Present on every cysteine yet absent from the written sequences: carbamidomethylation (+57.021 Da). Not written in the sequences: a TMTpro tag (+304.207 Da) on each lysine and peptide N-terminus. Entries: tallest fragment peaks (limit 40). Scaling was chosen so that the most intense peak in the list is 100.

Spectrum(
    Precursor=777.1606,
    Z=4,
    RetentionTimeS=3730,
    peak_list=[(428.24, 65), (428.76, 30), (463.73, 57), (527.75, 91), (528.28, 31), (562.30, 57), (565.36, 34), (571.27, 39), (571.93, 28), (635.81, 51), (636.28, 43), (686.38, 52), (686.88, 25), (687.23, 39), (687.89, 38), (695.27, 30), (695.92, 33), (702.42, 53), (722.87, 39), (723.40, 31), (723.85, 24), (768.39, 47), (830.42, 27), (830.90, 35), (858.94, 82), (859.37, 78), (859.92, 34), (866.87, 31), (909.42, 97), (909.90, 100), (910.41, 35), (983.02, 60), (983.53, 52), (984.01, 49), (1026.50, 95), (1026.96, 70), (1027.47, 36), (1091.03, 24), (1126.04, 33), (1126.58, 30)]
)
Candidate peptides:
#1 NLGHEAQSFTGSQAGVITDSVHNK, 90%
Molecular formula: C121[13C]14H215N35[15N]4O44 | Error: -0.1 ppm | Share of listed intensity explained: 42% | Bond coverage: 9 of 23 | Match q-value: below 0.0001 | Neutral mass: 3104.613 Da | Order not shown by the fragments: N1-E5, T10-G11, S12-A14, G15-V21, N23-K24
Fragment ions: 428.24 b5++; 463.73 b6++; 527.75 b7++; 565.36 y2; 571.27 b8++ or b3-H2O; 702.42 y3; 830.42 y13++; 858.94 y14++ or y22+++; 866.87 b14++; 909.90 y15++; 983.02 y16++; 1026.50 y17++; 1091.03 y18++; 1126.04 y19++

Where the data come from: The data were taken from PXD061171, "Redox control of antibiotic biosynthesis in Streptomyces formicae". The origin of the sample is Streptomyces formicae. Recorded for this sample: material: whole-cell biomass; medium: SFM agar; time: 5 days growth. The sample was digested using trypsin. Instrument: Orbitrap Eclipse; fragmentation: CID. Fragment m/z values are accurate only to about 0.5.